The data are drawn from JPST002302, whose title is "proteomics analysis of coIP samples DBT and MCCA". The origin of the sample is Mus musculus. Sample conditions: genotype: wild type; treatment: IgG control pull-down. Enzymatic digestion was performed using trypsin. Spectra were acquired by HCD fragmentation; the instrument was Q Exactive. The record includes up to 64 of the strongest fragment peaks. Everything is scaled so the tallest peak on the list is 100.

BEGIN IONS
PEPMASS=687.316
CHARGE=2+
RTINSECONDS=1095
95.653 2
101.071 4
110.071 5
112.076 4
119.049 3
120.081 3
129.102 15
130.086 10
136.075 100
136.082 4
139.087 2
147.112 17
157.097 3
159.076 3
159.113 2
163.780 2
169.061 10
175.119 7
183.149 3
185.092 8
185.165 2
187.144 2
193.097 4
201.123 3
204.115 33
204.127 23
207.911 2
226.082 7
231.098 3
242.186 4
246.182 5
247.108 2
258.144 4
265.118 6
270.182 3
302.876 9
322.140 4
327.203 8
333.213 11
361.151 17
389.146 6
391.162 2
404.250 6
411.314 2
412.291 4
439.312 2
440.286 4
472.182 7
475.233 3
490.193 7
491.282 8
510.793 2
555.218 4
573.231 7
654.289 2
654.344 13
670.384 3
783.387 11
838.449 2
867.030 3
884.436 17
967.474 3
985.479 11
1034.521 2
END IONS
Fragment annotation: 129.102 is y1-H2O; 130.086 is y1-NH3; 136.075 is Y immonium; 147.112 is y1; 159.076 is SA internal; 169.061 is b2; 226.082 is b3; 231.098 is TE internal; 246.182 is y2; 247.108 is YT-H2O internal; 258.144 is ASV internal; 265.118 is YT internal; 322.140 is GYT internal; 333.213 is y3; 361.151 is a4; 389.146 is b4; 404.250 is y4; 472.182 is b5-H2O; 490.193 is b5; 491.282 is y5; 573.231 is b6-H2O; 654.344 is y6; 783.387 is y7; 884.436 is y8; 967.474 is y9-H2O; 985.479 is y9
Peptide matches: {"AN[-17.0265]GYTTEYSASVK": "75%"}